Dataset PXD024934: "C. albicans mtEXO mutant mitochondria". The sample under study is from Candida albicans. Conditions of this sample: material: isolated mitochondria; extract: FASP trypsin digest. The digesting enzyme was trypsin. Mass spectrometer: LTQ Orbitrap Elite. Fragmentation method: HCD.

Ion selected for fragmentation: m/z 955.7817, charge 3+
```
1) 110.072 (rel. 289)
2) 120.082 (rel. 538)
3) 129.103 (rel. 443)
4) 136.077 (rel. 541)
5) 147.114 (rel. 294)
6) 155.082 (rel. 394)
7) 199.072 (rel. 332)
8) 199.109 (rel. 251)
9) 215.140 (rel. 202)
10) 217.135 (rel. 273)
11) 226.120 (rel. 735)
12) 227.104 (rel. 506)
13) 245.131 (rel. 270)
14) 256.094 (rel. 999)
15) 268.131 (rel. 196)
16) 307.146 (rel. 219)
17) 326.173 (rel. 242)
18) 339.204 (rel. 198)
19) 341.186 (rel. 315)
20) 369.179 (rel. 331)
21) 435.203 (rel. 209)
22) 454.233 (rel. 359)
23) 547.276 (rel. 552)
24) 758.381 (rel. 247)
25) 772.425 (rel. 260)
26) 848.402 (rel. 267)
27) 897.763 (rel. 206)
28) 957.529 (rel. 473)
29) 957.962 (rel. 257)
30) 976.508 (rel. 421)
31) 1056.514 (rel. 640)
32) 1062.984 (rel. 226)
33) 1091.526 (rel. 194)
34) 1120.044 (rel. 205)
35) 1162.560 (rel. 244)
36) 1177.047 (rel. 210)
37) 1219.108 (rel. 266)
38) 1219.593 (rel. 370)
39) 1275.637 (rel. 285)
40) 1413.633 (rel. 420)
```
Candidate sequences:
- SSPGALDLSEEDFQEHFGFPKPSTDK [60%]
Matched peaks: 226.120 PGA internal, 547.276 y_5+, 120.082 immonium F, 129.103 y_1-H2O+, 976.508 y_9+, 454.233 PGALD internal, 147.114 y_1+, 110.072 immonium H, 772.425 y_7+, 1062.984 y_18++, 1177.047 y_20++, 897.763 y_24+++, 339.204 PGAL internal